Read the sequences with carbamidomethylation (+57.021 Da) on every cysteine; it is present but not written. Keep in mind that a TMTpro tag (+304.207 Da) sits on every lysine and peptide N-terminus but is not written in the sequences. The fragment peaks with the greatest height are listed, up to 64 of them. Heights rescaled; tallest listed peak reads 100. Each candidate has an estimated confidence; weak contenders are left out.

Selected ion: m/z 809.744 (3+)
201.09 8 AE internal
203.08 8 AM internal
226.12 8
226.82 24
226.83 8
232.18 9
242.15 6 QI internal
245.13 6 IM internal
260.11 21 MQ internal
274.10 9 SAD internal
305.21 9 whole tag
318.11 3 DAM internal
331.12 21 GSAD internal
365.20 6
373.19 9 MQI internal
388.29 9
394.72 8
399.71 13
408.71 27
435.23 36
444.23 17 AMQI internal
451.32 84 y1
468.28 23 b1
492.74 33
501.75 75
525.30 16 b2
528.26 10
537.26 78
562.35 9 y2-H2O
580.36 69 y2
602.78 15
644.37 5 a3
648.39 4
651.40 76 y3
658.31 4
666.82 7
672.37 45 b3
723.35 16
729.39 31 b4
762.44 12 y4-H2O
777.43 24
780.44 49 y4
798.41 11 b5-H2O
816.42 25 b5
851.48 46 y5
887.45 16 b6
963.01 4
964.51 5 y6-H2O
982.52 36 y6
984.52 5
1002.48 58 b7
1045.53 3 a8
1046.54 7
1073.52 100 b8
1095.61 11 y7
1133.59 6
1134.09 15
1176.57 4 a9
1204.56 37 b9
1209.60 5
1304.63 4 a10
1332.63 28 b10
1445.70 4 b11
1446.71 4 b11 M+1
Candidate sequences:
1. YGFGSADAMQIMAEAEK 99%
Modifications: only the fixed ones | Share of listed intensity explained: 67% | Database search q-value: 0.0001

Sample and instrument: Digestion enzyme: trypsin. Acquired on Orbitrap Fusion Lumos.